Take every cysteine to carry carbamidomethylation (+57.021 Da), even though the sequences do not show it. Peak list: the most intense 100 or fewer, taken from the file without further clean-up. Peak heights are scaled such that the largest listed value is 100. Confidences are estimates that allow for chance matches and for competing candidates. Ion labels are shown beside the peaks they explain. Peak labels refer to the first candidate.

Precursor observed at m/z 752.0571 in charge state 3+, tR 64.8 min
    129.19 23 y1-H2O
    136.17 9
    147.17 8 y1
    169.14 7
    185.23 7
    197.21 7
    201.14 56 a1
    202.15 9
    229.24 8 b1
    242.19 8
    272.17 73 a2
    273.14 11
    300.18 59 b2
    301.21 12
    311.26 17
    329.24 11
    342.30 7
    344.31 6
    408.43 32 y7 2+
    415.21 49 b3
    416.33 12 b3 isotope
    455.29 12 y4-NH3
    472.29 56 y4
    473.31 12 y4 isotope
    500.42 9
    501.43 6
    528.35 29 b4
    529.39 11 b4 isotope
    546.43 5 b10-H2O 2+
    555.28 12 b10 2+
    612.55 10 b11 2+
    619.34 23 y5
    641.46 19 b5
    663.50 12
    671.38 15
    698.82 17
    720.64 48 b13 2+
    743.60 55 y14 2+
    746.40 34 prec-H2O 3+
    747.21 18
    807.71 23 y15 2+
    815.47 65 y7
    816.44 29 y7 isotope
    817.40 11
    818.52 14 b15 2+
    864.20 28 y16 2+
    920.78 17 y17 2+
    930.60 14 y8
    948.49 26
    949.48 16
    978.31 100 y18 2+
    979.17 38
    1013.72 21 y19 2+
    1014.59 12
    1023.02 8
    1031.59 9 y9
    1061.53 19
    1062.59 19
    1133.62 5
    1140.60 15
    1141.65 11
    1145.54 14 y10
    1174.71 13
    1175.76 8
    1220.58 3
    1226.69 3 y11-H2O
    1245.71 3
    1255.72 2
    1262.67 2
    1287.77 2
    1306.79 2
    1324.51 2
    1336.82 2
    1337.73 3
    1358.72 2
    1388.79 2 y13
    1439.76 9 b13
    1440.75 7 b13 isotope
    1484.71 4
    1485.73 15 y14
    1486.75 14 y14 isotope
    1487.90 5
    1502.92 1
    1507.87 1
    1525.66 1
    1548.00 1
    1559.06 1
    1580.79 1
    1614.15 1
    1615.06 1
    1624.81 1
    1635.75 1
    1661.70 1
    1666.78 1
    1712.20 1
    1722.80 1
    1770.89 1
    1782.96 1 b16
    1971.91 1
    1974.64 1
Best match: [Acetyl]-WADIIKPGSVNTDPVFPNNK
Estimated confidence: fairly confident
Modified residues: acetylation on the N-terminus
Formula: C103H156N26O31
Precursor error: +2.9 ppm
Explained intensity: 71%
Measured neutral mass: 2253.149 Da
Residues the ladder does not order: G8-V10, P14-V15, P17-N19

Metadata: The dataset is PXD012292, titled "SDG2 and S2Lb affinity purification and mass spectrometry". Biological source: Arabidopsis thaliana. Sample details: material: seedlings; time: 10 days old. Peptides were produced with trypsin as the protease. These spectra were measured on Orbitrap Fusion. Fragment tolerance: 0.5 m/z.